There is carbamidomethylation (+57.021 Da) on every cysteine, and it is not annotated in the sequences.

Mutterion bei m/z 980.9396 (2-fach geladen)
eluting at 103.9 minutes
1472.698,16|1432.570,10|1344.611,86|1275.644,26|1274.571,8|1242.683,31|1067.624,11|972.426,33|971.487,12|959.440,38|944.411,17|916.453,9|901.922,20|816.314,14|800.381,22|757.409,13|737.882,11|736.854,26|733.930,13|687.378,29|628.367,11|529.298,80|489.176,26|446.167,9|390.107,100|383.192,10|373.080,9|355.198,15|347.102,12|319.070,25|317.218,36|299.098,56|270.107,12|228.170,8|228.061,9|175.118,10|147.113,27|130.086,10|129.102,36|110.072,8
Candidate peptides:
* [+43.0058]-DCAVKPCQSDEVPDGIK (0.99)
Modified residues: carbamylation on the N-terminus; Formula: C79H129N23O31S2; Monoisotopic mass: 1959.8666 Da; Explained intensity: 61%; Bond coverage: 10 of 16; Organism: Homo sapiens; Precursor neutral mass: 1959.865 Da; Residues the ladder does not order: P6-D10, P13-D14, G15-I16
Fragment ions: 147.113 [y1 +K]; 317.218 [y3 +GI]; 529.298 [y5 +PD]; 628.367 [y6 +V]; 757.409 [y7 +E]; 1344.611 [y12]; 1472.698 [y13 +K]; 736.854 [y13²⁺]; 901.922 [y16²⁺ +CAV]; 319.070 [b2 +[+43.0058]-DC]; 390.107 [b3 +A]; 489.176 [b4 +V]; 1432.570 [b12]; 129.102 [y1-H2O]; 130.086 [y1-NH3]; 972.426 [parent-NH3²⁺]; 228.170 [internal VK]; 270.107 [internal PDG]; 383.192 [internal PDGI]

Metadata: Taxonomy: Homo sapiens. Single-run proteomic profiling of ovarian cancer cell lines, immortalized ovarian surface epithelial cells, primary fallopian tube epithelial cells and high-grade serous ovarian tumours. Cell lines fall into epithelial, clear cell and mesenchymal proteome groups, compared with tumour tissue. Recorded for this sample: material: cell line; strain: SNU119. Protease for the digest: trypsin. Fragmented using HCD.